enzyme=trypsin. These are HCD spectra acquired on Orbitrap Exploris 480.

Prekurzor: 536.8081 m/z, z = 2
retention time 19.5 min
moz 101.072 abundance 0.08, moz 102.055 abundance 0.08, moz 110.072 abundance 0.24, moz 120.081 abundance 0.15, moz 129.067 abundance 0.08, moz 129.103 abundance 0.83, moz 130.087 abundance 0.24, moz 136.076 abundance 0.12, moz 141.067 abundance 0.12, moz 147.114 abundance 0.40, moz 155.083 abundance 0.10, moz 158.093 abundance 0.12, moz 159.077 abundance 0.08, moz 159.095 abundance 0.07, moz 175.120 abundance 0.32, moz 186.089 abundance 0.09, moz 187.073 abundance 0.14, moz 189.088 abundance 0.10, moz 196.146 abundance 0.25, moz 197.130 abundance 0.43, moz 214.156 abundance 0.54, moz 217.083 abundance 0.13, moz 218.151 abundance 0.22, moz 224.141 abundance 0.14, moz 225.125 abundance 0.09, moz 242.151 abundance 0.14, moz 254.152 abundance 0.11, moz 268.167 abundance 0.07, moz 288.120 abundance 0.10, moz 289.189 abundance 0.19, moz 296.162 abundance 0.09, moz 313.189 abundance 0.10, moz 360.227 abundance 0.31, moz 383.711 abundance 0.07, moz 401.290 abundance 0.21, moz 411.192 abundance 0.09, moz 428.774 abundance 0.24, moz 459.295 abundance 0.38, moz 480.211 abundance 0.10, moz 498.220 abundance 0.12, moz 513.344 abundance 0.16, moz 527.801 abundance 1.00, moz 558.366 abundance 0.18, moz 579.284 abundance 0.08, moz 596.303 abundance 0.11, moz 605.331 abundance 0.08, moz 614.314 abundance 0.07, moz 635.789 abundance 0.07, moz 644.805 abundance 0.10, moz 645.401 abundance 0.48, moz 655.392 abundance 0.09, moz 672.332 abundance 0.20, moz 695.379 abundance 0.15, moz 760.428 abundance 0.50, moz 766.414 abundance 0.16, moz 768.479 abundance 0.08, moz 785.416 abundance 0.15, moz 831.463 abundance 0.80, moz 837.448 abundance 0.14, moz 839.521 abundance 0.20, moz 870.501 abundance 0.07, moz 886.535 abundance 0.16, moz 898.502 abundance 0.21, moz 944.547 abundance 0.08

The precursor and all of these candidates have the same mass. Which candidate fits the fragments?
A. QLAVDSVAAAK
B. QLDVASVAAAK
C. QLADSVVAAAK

QLADSVVAAAK, option C. Count the b and y ions that match: 11 for A, 9 for B and 13 for C.

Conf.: near certain
Fragment matches:
a1 101.072
y1-H2O 129.103
y1-NH3 130.087
y1 147.114
int AD-CO 159.077
int AD 187.073
a2 214.156
y2 218.151
b2-H2O 224.141
b2-NH3 225.125
b2 242.151
y3 289.189
b3-NH3 296.162
b3 313.189
y4 360.227
b4-NH3 411.192
y5 459.295
b5-NH3 498.220
p-H2O^2 527.801
y6 558.366
b6-H2O 596.303
b6 614.314
y7 645.401
b7-H2O 695.379
y8 760.428
b8-H2O 766.414
y9 831.463
b9-H2O 837.448
y10 944.547